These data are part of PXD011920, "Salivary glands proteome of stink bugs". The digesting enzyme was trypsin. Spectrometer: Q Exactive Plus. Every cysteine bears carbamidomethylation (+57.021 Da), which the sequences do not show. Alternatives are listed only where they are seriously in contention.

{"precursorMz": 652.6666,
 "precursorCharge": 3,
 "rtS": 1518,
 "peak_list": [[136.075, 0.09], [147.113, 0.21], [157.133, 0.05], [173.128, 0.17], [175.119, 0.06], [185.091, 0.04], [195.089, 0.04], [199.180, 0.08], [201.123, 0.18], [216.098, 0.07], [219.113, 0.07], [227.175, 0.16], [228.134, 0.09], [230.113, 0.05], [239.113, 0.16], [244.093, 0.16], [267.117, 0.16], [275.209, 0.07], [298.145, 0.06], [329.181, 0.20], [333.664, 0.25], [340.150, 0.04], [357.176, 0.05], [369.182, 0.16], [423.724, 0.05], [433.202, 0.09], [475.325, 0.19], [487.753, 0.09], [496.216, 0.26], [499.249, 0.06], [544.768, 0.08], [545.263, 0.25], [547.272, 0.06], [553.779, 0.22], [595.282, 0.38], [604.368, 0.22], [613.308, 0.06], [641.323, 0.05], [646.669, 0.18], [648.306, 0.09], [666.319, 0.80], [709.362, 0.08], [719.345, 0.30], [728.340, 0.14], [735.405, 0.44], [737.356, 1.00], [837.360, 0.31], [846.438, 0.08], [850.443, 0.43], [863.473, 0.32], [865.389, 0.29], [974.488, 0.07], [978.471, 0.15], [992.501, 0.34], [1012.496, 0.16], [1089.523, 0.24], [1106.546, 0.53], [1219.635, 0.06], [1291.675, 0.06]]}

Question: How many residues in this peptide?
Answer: It contains 17 residues.

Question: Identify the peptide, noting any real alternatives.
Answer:
#1 HTQEVAALNEQMESLKK - near certain

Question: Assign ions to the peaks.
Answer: 147.113 y1, 173.128 SL-CO internal, 201.123 SL internal, 216.098 NE-CO internal, 228.134 LN internal, 230.113 TQ internal, 239.113 b2, 244.093 NE internal, 275.209 y2, 298.145 b5^2, 333.664 b6^2, 357.176 QEV internal, 369.182 b7^2, 423.724 y7-NH3^2, 475.325 y4, 487.753 y8-H2O^2, 496.216 b4, 544.768 y9-H2O^2, 545.263 y9-NH3^2, 547.272 b10^2, 553.779 y9^2, 595.282 b5, 604.368 y5, 646.669 precursor-H2O^3, 648.306 b6-H2O, 666.319 b6, 709.362 a7, 719.345 b7-H2O, 735.405 y6, 737.356 b7, 846.438 y7-NH3, 850.443 b8, 863.473 y7, 974.488 y8-H2O, 992.501 y8, 1089.523 y9-NH3, 1106.546 y9, 1219.635 y10

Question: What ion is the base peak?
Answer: m/z 737.356 is assigned as b7, that is, the first 7 residues (HTQEVAA), charge 1+.

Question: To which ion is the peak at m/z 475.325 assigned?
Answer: m/z 475.325 represents y4, namely the last 4 residues (SLKK), charge 1+.